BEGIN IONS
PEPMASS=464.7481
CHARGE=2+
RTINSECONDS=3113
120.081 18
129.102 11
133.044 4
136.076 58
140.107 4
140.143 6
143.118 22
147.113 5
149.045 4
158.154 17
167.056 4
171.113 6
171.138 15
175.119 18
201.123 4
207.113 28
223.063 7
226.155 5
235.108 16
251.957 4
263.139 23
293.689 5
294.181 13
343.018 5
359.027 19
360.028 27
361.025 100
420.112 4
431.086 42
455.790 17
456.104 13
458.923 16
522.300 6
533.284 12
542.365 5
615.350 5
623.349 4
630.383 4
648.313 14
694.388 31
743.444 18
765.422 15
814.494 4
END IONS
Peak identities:
- 175.119: y1 +R
- 522.300: y4 +SFL
- 623.349: y5 +T
- 694.388: y6 +A
- 765.422: y7 +A
- 235.108: b2 +YA
- 207.113: a2
- 120.081: imm. F
- 136.076: imm. Y
Sequence: YAATSFLR, 99%
Molecular formula: C43H65N11O12
Precursor error: +0.2 ppm
Protein's organism: Mus musculus
Measured neutral mass: 927.482 Da

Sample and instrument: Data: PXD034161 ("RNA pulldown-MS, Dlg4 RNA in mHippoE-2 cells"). Source species: Mus musculus. Conditions of this sample: strain: mHippoE-2; material: hippocampal cell line lysate; extract: RNA pulldown, streptavidin-agarose, biotin elution. Digest: trypsin. Which instrument? Q Exactive HF.